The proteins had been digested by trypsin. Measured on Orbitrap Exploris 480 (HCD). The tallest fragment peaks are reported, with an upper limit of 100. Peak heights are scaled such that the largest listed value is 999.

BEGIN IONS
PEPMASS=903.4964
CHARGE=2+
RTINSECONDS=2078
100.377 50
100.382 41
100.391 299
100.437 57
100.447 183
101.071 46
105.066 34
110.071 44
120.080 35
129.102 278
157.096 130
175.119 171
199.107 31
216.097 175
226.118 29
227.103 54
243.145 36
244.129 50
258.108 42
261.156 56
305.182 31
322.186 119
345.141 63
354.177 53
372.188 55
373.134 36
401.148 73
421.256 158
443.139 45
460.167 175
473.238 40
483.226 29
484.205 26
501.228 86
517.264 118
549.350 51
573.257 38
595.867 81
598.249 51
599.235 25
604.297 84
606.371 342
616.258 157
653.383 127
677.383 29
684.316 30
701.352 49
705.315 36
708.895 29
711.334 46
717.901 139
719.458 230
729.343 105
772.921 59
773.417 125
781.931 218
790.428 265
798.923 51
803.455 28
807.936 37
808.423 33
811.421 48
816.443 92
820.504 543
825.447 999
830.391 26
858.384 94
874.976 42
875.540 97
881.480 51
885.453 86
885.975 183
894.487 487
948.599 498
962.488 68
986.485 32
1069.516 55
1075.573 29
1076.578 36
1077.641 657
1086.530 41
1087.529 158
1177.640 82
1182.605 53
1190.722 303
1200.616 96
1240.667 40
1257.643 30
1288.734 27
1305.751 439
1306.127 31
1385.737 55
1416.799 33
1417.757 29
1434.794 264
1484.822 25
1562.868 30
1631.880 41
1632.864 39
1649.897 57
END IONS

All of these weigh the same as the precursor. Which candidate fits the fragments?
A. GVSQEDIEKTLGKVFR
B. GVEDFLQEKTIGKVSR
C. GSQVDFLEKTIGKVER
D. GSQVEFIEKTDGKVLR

Candidate A, GVSQEDIEKTLGKVFR.

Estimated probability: 99%
Explained peaks:
m/z 175.12: y1
m/z 322.19: y2
m/z 421.26: y3
m/z 549.35: y4
m/z 606.37: y5
m/z 719.46: y6
m/z 820.50: y7
m/z 948.60: y8
m/z 1077.64: y9
m/z 1190.72: y10
m/z 595.87: y10++
m/z 1305.75: y11
m/z 653.38: y11++
m/z 1434.79: y12
m/z 717.90: y12++
m/z 1562.87: y13
m/z 781.93: y13++
m/z 1649.90: y14
m/z 825.45: y14++
m/z 874.98: y15++
m/z 157.10: b2
m/z 244.13: b3
m/z 372.19: b4
m/z 501.23: b5
m/z 616.26: b6
m/z 729.34: b7
m/z 858.38: b8
m/z 986.49: b9
m/z 1087.53: b10
m/z 1200.62: b11
m/z 1257.64: b12
m/z 1385.74: b13
m/z 1631.88: b15
m/z 816.44: b15++
m/z 1288.73: y11-NH3
m/z 1416.80: y12-H2O
m/z 1417.76: y12-NH3
m/z 708.90: y12-H2O++
m/z 772.92: y13-H2O++
m/z 773.42: y13-NH3++
m/z 1632.86: y14-NH3
m/z 226.12: b3-H2O
m/z 354.18: b4-H2O
m/z 483.23: b5-H2O
m/z 484.21: b5-NH3
m/z 598.25: b6-H2O
m/z 599.24: b6-NH3
m/z 711.33: b7-H2O
m/z 1069.52: b10-H2O
m/z 1182.61: b11-H2O
m/z 129.10: a2
m/z 473.24: a5
m/z 830.39: a8
m/z 894.49: precursor-H2O++
m/z 216.10: SQ internal
m/z 258.11: QE internal
m/z 345.14: SQE internal
m/z 373.13: QED internal
m/z 460.17: SQED internal
m/z 101.07: immonium Q
m/z 120.08: immonium F